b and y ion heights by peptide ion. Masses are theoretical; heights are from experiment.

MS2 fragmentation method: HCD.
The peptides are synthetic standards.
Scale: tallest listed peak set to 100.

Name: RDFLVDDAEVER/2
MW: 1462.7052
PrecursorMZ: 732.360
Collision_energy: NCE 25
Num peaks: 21
175.119 47 y1
272.135 28 b2
304.162 2 y2
403.230 27 y3
419.204 3 b3
466.727 2 b8++
531.249 3 b9++
532.288 3 b4
603.310 100 y5
631.356 9 b5
718.337 94 y6
746.383 86 b6
833.364 6 y7
861.410 88 b7
932.432 8 y8
1045.516 3 y9
1061.490 30 b9
1160.558 9 b10
1192.584 20 y10
1289.601 30 b11
1307.611 12 y11

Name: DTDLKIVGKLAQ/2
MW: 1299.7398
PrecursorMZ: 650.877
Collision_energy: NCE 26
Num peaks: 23
147.076 77 y1
217.082 19 b2
218.114 63 y2
331.198 23 y3
332.109 100 b3
428.784 11 y8++
445.193 63 b4
459.293 13 y4
485.326 58 y9++
516.314 65 y5
542.324 19 b10++
542.840 30 y10++
573.288 21 b5
577.843 43 b11++
593.364 63 y11++
615.382 73 y6
686.372 62 b6
728.466 86 y7
785.440 48 b7
842.462 12 b8
856.561 35 y8
1083.641 36 b10
1084.672 21 y10

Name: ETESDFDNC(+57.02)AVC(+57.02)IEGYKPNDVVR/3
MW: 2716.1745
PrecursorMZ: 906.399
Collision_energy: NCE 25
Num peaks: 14
231.098 20 b2
562.199 10 b5
645.346 10 y11++
699.378 30 y6
725.361 60 y12++
774.896 30 y13++
810.414 40 y14++
890.429 40 y15++
947.451 70 y16++
1004.964 100 y17++
1078.499 60 y18++
1136.012 50 y19++
1179.528 70 y20++
1244.049 30 y21++

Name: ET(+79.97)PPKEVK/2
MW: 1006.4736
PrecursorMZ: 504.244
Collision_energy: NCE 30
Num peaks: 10
147.113 35 y1
246.181 69 y2
311.064 26 b2
349.216 100 y6++
375.224 7 y3
503.319 7 y4
600.372 51 y5
697.424 88 y6
762.307 2 b6
861.375 2 b7

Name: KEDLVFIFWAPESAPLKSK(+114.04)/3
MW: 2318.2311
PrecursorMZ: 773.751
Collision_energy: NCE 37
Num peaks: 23
187.090 7 b3++
258.145 7 b2
261.156 38 y1
343.713 4 y5++
348.188 30 y2
373.172 7 b3
476.283 47 y3
486.256 7 b4
535.796 9 y9++
585.324 20 b5
589.367 10 y4
686.420 100 y5
732.393 34 b6
757.457 17 y6
844.489 26 y7
845.477 42 b7
867.964 3 y14++
973.531 11 y8
992.545 28 b8
1070.584 37 y9
1141.621 5 y10
1178.625 4 b9
1249.662 7 b10

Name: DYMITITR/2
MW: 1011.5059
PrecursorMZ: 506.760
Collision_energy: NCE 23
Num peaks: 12
175.119 3 y1
276.167 7 y2
279.098 80 b2
367.715 17 y6++
389.251 14 y3
410.138 53 b3
449.247 2 y7++
490.298 98 y4
523.222 11 b4
603.382 94 y5
624.270 4 b5
734.423 100 y6

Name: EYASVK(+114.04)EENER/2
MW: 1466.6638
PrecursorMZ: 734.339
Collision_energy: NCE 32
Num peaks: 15
175.119 30 y1
293.113 26 b2
304.162 7 y2
364.150 6 b3
418.204 14 y3
459.717 12 y6++
509.252 9 y7++
547.247 22 y4
552.768 13 y8++
588.286 9 y9++
676.290 61 y5
918.428 100 y6
1017.496 34 y7
1104.528 60 y8
1175.565 40 y9

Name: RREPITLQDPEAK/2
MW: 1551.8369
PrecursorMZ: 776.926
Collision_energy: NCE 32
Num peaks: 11
147.113 1 y1
218.150 8 y2
313.210 4 b2
444.245 40 y4
497.793 1 b8++
555.307 100 b9++
559.272 1 y5
668.354 8 b11++
703.873 2 b12++
1109.606 22 b9
1111.599 2 y10

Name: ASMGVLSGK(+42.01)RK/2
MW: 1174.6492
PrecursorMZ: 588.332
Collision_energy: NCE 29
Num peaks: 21
159.076 6 b2
290.117 2 b3
303.214 3 y2
347.138 27 b4
365.732 10 y6++
415.266 9 y7++
443.777 37 y8++
446.207 16 b5
473.319 2 y3
509.297 72 y9++
515.279 1 b10++
530.341 23 y4
552.813 38 y10++
559.291 5 b6
617.373 73 y5
646.323 2 b7
730.457 100 y6
829.525 15 y7
886.547 44 y8
1017.587 11 y9
1029.551 3 b10

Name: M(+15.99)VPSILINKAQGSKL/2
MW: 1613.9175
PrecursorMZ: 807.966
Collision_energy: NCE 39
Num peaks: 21
132.102 2 y1
247.111 85 b2
260.197 43 y2
344.164 30 b3
347.229 11 y3
404.250 39 y4
431.196 6 b4
479.788 7 y9++
532.309 33 y5
536.330 9 y10++
592.872 6 y11++
603.346 80 y6
636.388 7 y12++
684.914 11 y13++
731.441 46 y7
845.484 100 y8
958.568 78 y9
1071.652 59 y10
1184.736 17 y11
1271.768 19 y12
1368.821 56 y13

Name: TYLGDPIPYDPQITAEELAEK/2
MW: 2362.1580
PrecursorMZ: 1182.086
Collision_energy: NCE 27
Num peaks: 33
147.113 2 y1
265.118 19 b2
276.155 2 y2
347.193 4 y3
378.202 8 b3
435.224 2 b4
460.277 3 y4
550.251 25 b5
589.319 3 y5
647.304 8 b6
718.362 3 y6
760.388 62 b7
789.399 4 y7
802.396 45 y14++
857.440 1 b8
858.938 2 y15++
890.447 9 y8
907.465 21 y16++
964.978 3 y17++
993.489 4 y18++
1003.531 3 y9
1020.504 3 b9
1050.031 6 y19++
1131.589 1 y10
1135.531 7 b10
1228.642 47 y11
1343.669 11 y12
1473.726 1 b13
1506.732 2 y13
1603.785 100 y14
1716.869 2 y15
1813.922 15 y16
1985.970 2 y18

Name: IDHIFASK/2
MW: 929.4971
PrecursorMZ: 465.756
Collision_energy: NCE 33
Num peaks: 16
147.113 52 y1
229.118 12 b2
234.145 49 y2
240.134 2 b4++
305.182 26 y3
351.700 79 y6++
366.177 100 b3
409.214 46 y7++
452.250 67 y4
479.261 16 b4
565.334 56 y5
626.330 12 b5
697.367 8 b6
702.393 30 y6
784.399 3 b7
817.420 44 y7